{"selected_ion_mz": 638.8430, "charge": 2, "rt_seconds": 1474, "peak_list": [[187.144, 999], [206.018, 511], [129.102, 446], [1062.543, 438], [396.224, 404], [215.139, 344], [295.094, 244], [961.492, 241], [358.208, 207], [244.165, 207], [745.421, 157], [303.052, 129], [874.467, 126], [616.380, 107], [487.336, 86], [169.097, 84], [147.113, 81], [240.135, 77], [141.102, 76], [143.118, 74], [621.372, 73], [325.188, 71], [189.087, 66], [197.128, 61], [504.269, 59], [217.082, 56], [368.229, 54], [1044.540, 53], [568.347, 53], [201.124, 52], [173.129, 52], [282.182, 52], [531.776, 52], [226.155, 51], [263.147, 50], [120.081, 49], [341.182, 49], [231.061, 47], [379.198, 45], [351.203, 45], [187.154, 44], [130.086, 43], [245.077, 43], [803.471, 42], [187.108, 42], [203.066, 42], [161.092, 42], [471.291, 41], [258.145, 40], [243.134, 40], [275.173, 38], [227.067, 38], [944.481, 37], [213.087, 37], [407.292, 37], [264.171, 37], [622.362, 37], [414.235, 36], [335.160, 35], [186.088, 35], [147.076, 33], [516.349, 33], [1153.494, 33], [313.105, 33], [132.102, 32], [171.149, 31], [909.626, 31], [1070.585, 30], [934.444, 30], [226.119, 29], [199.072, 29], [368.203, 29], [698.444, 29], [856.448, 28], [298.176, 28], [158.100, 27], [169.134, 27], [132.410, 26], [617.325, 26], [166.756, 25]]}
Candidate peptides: {"TLTSEEEARLK": 0.99}
Molecular formula: C53H93N15O21; Intensity explained: 44%; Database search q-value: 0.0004; Source protein: L-lactate dehydrogenase A chain (LDHA, P00338); Protein positions: 307-317; Species: Homo sapiens; Specificity: one end was not made by the enzyme; Order not fixed by the main ion series: T1-L2, A8-L10
Annotated peaks: 187.144: a2, 129.102: y1-H2O, 1062.543: y9, 215.139: b2, 961.492: y8, 745.421: y6, 874.467: y7, 616.380: y5, 487.336: y4, 147.113: y1, 197.128: b2-H2O, 1044.540: y9-H2O, 531.776: y9(2+), 130.086: y1-NH3, 856.448: y7-H2O, 298.176: b3-H2O

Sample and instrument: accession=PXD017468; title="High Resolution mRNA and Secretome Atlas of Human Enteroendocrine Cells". The sample originates from Homo sapiens. The sample: material: organoid conditioned medium; treatment: forskolin; dose: 10 µM; time: 24 h secretion after 5 days differentiation; extract: 10 kDa filtrate, endogenous peptides. Peptides were produced with trypsin as the protease. Instrument: Q Exactive HF; fragmentation: HCD.